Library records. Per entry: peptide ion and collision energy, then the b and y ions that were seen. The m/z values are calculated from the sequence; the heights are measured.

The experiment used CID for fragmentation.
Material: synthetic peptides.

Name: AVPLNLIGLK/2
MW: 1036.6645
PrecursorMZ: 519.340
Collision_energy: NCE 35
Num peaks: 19
147.113 1 y1
171.113 1 b2
260.197 1 y2
268.166 1 b3
317.218 1 y3
329.218 1 y6^2+
381.250 1 b4
430.302 1 y4
434.287 100 y8^2+
483.821 1 y9^2+
495.293 1 b5
543.386 1 y5
608.377 1 b6
657.429 1 y6
721.461 1 b7
770.513 1 y7
778.482 1 b8
867.566 9 y8
891.566 1 b9

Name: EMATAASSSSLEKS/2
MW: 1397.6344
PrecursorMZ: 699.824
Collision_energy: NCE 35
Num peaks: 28
234.145 14 y2
261.090 5 b2
332.127 6 b3
363.187 8 y3
369.187 3 y7^2+
433.175 6 b4
448.222 1 y9^2+
476.271 9 y4
504.212 20 b5
534.264 7 y11^2+
563.304 20 y5
569.783 9 y12^2+
575.249 18 b6
635.303 4 y13^2+
647.303 25 b13^2+
650.336 26 y6
662.281 14 b7
737.368 43 y7
749.313 5 b8
824.400 100 y8
836.345 8 b9
895.437 92 y9
923.378 3 b10
966.474 51 y10
1036.462 5 b11
1067.521 30 y11
1138.559 24 y12
1165.504 44 b12

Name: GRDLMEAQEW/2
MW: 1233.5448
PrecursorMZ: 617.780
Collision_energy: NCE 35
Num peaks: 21
205.097 34 y1
214.130 2 b2
287.144 4 b5^2+
329.157 7 b3
334.140 21 y2
387.184 9 b7^2+
442.241 13 b4
451.213 6 b8^2+
462.198 16 y3
515.735 75 b9^2+
533.235 28 y4
573.281 46 b5
589.269 52 y9^2+
662.278 20 y5
702.324 40 b6
773.361 37 b7
793.319 7 y6
901.420 67 b8
906.403 1 y7
1021.430 3 y8
1030.462 100 b9

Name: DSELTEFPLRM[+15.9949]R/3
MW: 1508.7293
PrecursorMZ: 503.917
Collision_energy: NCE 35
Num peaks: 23
175.119 6 y1
203.066 10 b2
239.631 1 y3^2+
296.173 2 y4^2+
322.154 1 y2
332.109 13 b3
344.700 6 y5^2+
418.234 26 y6^2+
445.193 16 b4
478.255 1 y3
482.755 38 y7^2+
533.279 100 y8^2+
546.241 5 b5
589.821 81 y9^2+
594.798 1 b10^2+
654.342 100 y10^2+
668.316 1 b11^2+
675.283 1 b6
688.392 1 y5
697.858 2 y11^2+
822.352 1 b7
835.461 2 y6
919.404 1 b8

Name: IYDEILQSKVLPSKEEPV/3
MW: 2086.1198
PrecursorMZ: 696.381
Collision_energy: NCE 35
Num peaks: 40
215.139 2 y2
277.155 2 b2
344.182 2 y3
392.182 1 b3
393.206 22 y7^2+
449.748 15 y8^2+
473.224 1 y4
499.282 1 y9^2+
521.224 2 b4
545.793 11 b9^2+
563.329 1 y10^2+
595.327 40 b10^2+
601.319 1 y5
606.845 4 y11^2+
634.308 6 b5
651.869 33 b11^2+
670.875 3 y12^2+
688.351 2 y6
700.395 1 b12^2+
727.417 8 y13^2+
743.911 1 b13^2+
747.392 5 b6
783.959 2 y14^2+
785.404 100 y7
807.959 1 b14^2+
848.480 4 y15^2+
872.480 1 b15^2+
875.451 4 b7
898.488 18 y8
905.993 37 y16^2+
937.001 31 b16^2+
962.483 2 b8
985.528 1 b17^2+
987.525 5 y17^2+
997.556 5 y9
1090.578 8 b9
1125.651 1 y10
1189.646 22 b10
1302.730 7 b11
1340.742 1 y12

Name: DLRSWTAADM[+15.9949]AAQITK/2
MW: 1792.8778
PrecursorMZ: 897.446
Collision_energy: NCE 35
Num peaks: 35
361.245 1 y3
385.219 1 b3
451.230 1 b8^2+
472.251 2 b4
489.303 3 y4
508.743 1 b9^2+
518.261 1 y10^2+
560.340 6 y5
582.261 3 b10^2+
617.780 4 b11^2+
631.377 6 y6
653.298 5 b12^2+
658.331 4 b5
661.824 3 y12^2+
705.340 2 y13^2+
759.378 8 b6
778.413 20 y7
783.391 12 y14^2+
824.393 18 b15^2+
830.416 14 b7
839.933 100 y15^2+
901.453 4 b8
964.477 6 y9
1016.480 29 b9
1035.514 4 y10
1136.562 2 y11
1163.515 3 b10
1234.552 3 b11
1305.589 6 b12
1322.641 1 y12
1409.673 2 y13
1433.648 5 b13
1546.732 5 b14
1647.780 2 b15
1678.858 1 y15

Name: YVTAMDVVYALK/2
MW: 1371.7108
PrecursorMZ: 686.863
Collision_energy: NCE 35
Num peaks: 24
260.197 3 y2
263.139 22 b2
331.234 6 y3
364.187 9 b3
404.234 1 y7^2+
435.224 5 b4
469.754 1 y8^2+
494.297 24 y4
505.273 1 y9^2+
555.797 15 y10^2+
566.264 8 b5
593.366 11 y5
605.331 2 y11^2+
692.434 5 y6
780.360 5 b7
807.461 33 y7
879.428 9 b8
938.502 38 y8
1009.539 21 y9
1042.491 3 b9
1110.586 100 y10
1113.529 4 b10
1209.655 3 y11
1226.613 6 b11

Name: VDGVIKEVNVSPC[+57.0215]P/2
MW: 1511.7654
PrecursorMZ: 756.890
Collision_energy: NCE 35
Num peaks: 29
215.103 1 b2
272.124 3 b3
276.101 6 y2
371.193 2 b4
371.211 2 b7^2+
373.154 17 y3
460.186 67 y4
484.277 2 b5
515.255 1 y9^2+
527.301 3 b10^2+
559.254 3 y5
612.372 3 b6
621.332 3 y11^2+
673.297 17 y6
699.358 67 b13^2+
707.356 6 y13^2+
741.414 5 b7
772.366 1 y7
840.483 18 b8
901.408 1 y8
954.525 7 b9
1029.503 3 y9
1053.594 100 b10
1140.626 34 b11
1142.587 4 y10
1237.679 1 b12
1241.656 1 y11
1298.677 1 y12
1397.709 3 b13

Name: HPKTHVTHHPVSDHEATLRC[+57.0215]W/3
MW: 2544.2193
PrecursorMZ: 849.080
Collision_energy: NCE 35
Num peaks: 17
469.751 6 b8^2+
538.281 7 b9^2+
735.361 4 y5
737.371 39 b13^2+
804.373 64 y13^2+
805.900 56 b14^2+
935.440 4 y7
938.495 16 b8
1041.490 14 y17^2+
1072.499 42 y8
1075.554 7 b9
1092.014 100 y18^2+
1156.061 85 y19^2+
1171.072 4 b20^2+
1204.588 5 y20^2+
1470.679 14 y12
1473.735 4 b13